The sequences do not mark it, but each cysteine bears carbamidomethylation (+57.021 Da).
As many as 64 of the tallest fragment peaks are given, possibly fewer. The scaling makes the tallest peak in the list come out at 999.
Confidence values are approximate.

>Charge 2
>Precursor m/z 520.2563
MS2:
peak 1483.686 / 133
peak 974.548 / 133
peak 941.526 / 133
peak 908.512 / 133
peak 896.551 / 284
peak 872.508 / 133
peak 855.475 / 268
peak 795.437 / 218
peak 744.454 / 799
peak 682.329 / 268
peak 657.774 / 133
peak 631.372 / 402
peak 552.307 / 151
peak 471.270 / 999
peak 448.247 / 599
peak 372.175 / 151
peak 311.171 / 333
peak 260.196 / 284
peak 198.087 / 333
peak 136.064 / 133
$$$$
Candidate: S[+79.9663]QLEEIIK, 0.99
Molecular formula: C42H75N10O18P
Backbone bonds with an ion: 4 of 7
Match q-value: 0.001
Protein: Universal stress protein F (uspF, P0A4P7)
Taxon: Escherichia coli
Order taken from the database: E4-I6, I7-K8
Fragment matches: 198.087 b2-H3PO4, 260.196 y2, 311.171 b3-H3PO4, 372.175 internal LEE, 471.270 p-H3PO4^2, 631.372 y5, 682.329 b6-H3PO4, 744.454 y6, 795.437 b7-H3PO4, 855.475 y7-NH3, 872.508 y7

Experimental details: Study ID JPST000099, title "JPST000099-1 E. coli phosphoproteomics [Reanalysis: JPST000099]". Origin (species): Escherichia coli. The proteins had been digested by trypsin. Run on TripleTOF 5600.